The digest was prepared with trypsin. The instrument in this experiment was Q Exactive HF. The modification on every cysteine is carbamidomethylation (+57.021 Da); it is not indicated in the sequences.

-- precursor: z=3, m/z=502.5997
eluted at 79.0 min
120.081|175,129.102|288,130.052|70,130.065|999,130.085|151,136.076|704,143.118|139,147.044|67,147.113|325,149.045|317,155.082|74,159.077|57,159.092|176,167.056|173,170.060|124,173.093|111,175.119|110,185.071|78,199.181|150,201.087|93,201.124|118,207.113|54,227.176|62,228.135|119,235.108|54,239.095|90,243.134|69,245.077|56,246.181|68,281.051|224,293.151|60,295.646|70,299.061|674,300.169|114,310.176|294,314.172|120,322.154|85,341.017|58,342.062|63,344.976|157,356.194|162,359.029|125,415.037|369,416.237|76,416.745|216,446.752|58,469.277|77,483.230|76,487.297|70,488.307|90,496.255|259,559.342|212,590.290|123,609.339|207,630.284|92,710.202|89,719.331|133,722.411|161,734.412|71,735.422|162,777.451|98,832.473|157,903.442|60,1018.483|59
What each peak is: 129.102 = y1-H2O; 130.085 = y1-NH3; 136.076 = imm Y; 147.113 = y1; 228.135 = b2; 246.181 = y2; 314.172 = internal-AEL; 356.194 = b3; 469.277 = b4; 488.307 = y4; 559.342 = y5; 722.411 = y6; 1018.483 = b9
Possible sequences: {"VQQLEDAYAELVK": "firm"}
Modified residues: none
Calculated mass: 1504.7773 Da
Mass error: -0.0 ppm
Cleavages seen: 8 of 12
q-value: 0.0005
Precursor neutral mass: 1504.777 Da
Stretches of unproven order: V1-Q2, E5-A7, E10-L11